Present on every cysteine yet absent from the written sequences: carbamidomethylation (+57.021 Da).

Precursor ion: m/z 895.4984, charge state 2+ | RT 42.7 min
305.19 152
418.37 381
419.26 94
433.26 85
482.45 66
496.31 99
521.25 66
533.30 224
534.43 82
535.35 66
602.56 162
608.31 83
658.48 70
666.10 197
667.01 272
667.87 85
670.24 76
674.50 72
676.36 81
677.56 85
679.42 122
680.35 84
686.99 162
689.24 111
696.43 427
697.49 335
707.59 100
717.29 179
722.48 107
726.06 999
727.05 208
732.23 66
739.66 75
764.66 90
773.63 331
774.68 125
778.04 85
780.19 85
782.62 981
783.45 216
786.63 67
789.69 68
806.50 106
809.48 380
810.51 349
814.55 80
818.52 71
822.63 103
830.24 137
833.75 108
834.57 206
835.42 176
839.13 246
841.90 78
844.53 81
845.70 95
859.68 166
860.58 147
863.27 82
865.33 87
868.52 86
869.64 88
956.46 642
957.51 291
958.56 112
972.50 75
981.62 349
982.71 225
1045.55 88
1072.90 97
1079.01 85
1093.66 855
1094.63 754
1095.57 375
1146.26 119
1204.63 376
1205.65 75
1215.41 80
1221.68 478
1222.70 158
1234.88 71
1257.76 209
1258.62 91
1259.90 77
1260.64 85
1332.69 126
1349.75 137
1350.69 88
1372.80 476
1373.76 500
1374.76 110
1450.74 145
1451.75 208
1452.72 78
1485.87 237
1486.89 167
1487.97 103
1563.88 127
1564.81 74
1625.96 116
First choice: IIITQQHFIYDISAK
Reliability: 99%
Other candidates: nothing close
Modified residues: none
Formula: C84H132N20O23
Mass error: +2.7 ppm
Intensity explained: 57%
Bonds covered: 13 of 14
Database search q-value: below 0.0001
Precursor neutral mass: 1788.982 Da
Stretches of unproven order: S13-A14
Fragment annotation: y3 (305.19); y4 (418.37); y4 iso1 (419.26); y5 (533.30); y5 iso1 (534.43); y6-NH3 or b6-H2O (679.42); y6 (696.43); y12++ (726.06); y13-H2O++ (773.63); y13++ (782.62); y7 (809.48); b14++ (822.63); b7 (834.57); y14++ (839.13); y8 (956.46); y8 iso1 (957.51); b8 (981.62); b8 iso1 (982.71); y9 (1093.66); y10-NH3 (1204.63); y10-NH3 iso1 (1205.65); y10 (1221.68); y10 iso1 (1222.70); b10 (1257.76); b10 iso1 (1258.62); y11-NH3 (1332.69); y11 (1349.75); y11 iso1 (1350.69); b11 (1372.80); b11 iso1 (1373.76); y12 (1450.74); b12 (1485.87); b12 iso1 (1486.89); y13 (1563.88); y13 iso1 (1564.81); b14-H2O (1625.96)

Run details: Species: Homo sapiens. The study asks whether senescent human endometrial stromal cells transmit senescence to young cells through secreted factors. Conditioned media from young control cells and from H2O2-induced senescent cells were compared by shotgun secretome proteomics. Sample conditions: strain: endometrial stromal cells from menstrual blood; material: conditioned medium (secretome); treatment: untreated (young control); medium: serum-free DMEM/F12, 16 h conditioning. The protein sample was treated with trypsin for digestion. MS used: LTQ Orbitrap Velos. Fragment masses are of low resolution, good to about 0.5 m/z.